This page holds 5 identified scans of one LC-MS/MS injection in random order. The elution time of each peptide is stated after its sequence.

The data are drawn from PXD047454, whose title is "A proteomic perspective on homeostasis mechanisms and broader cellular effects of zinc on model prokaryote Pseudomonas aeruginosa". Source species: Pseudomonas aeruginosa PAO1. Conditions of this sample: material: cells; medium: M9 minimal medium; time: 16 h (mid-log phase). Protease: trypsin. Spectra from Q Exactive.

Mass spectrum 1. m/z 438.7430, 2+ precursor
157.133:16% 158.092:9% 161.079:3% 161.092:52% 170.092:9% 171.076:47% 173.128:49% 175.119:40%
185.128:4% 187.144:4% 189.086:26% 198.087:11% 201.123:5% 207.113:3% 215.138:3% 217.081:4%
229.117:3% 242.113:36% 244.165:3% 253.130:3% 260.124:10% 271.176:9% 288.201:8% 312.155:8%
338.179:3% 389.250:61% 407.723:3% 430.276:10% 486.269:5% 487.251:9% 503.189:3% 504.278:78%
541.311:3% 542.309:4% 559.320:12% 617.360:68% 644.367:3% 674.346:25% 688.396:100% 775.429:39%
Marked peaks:
y6 688.396
y4 504.278
y5 617.360
y3 389.250
a2 161.092
b2-H2O 171.076
y1 175.119
y7 775.429
b3-H2O 242.113
b2 189.086
internal AI-CO 157.133
b3 260.124
y4-NH3 487.251
y1-NH3 158.092
y2-NH3 271.176
y2 288.201
internal ID-CO 201.123
y4-H2O 486.269
internal DT 217.081
internal TL-CO 187.144
internal AI 185.128
internal TL 215.138
internal ID 229.117
Sequence: TSAIDTLR 0.99
Elution time: 57.8 minutes

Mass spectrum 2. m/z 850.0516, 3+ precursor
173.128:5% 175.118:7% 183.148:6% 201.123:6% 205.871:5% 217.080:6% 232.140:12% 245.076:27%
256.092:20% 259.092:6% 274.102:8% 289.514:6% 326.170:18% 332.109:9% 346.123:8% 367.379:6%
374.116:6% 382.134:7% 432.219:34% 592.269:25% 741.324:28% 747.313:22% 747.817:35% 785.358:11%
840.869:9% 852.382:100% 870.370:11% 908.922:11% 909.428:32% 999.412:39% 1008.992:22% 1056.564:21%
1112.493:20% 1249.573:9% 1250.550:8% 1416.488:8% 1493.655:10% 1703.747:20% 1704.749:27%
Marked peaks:
y15^2 852.382
y9 999.412
y13^2 isotope 747.817
y4 432.219
y7 741.324
internal DE 245.076
y15 isotope 1704.749
internal PIDEH 592.269
y18^2 1008.992
y13^2 747.313
y15 1703.747
y10 1112.493
b3-H2O 256.092
internal PID 326.170
y2 232.140
y16^2 908.922
y8 870.370
internal SDE 332.109
internal EES 346.123
b3 274.102
y1 175.118
internal DEH 382.134
internal SL 201.123
internal EE 259.092
internal DEE 374.116
internal ES 217.080
internal SL-CO 173.128
Sequence: ASDEESLLPIDEHIEEGHDAEGR 0.99
Elution time: 112.6 minutes

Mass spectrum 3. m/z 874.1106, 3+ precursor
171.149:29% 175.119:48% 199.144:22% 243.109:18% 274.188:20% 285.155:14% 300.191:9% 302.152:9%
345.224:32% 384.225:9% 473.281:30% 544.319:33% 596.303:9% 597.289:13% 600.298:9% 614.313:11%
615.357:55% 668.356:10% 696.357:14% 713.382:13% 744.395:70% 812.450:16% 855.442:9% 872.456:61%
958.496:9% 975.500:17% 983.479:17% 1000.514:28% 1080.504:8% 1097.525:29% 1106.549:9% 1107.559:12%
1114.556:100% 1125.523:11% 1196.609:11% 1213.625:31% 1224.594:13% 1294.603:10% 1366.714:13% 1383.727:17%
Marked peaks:
y10 1114.556
y7 744.395
y8 872.456
y6 615.357
y1 175.119
y5 544.319
y3 345.224
y11 1213.625
y4 473.281
a2 171.149
y10-NH3 1097.525
y9 1000.514
b2 199.144
y2 274.188
internal NQ 243.109
y13 1383.727
y9-NH3 983.479
b8 812.450
internal NGI 285.155
b7-NH3 696.357
b7 713.382
y13-NH3 1366.714
b10 isotope 1107.559
y11-NH3 1196.609
b12 1294.603
b10 1106.549
b3 300.191
internal MGL 302.152
b6 600.298
internal NGIV 384.225
Sequence: VVTENGIVYMMGLVNQQEAAQAVR 0.99
Elution time: 189.9 minutes

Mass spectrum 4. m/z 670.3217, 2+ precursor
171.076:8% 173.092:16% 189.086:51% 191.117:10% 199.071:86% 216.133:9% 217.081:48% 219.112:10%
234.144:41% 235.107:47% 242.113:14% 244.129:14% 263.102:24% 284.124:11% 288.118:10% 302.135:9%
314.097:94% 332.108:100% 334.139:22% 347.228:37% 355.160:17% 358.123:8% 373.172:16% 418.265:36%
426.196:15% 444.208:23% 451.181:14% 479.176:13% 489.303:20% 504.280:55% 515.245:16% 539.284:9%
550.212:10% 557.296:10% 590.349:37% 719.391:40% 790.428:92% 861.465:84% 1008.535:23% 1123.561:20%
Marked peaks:
b3 332.108
b3-H2O 314.097
y8 790.428
b2-H2O 199.071
y9 861.465
a2 189.086
b2 217.081
internal DF-CO 235.107
y2 234.144
y7 719.391
y3 347.228
y6 590.349
y4 418.265
internal DF 263.102
y10 1008.535
internal DFA 334.139
y5 489.303
y11 1123.561
internal TA 173.092
internal AAET 373.172
internal TAA 244.129
a4 451.181
b4 479.176
internal AET-H2O 284.124
b5 550.212
internal FA 219.112
internal FA-CO 191.117
y2-H2O 216.133
internal AET 302.135
Sequence: DTDFAAETAALSK 0.99
Elution time: 107.7 minutes

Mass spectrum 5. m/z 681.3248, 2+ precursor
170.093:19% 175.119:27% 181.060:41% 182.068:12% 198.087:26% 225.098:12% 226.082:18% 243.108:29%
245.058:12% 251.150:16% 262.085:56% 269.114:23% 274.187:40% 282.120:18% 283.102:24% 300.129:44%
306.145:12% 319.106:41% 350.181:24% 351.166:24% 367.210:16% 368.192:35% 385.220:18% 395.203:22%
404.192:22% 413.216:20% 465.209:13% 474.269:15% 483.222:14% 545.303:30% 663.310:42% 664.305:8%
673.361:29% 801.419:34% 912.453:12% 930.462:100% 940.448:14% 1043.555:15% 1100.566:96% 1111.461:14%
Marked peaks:
y8 930.462
y10 1100.566
b2 262.085
b3 319.106
y2 274.187
b4-CH4SO 368.192
y7 801.419
y5 545.303
y6 673.361
y1 175.119
b2-CH4SO 198.087
y3-H2O 385.220
y4 474.269
y9 1043.555
y8-H2O 912.453
b2-NH3 245.058
Sequence: NM[+15.9949]GIEQQAAEVR 0.99
Elution time: 57.7 minutes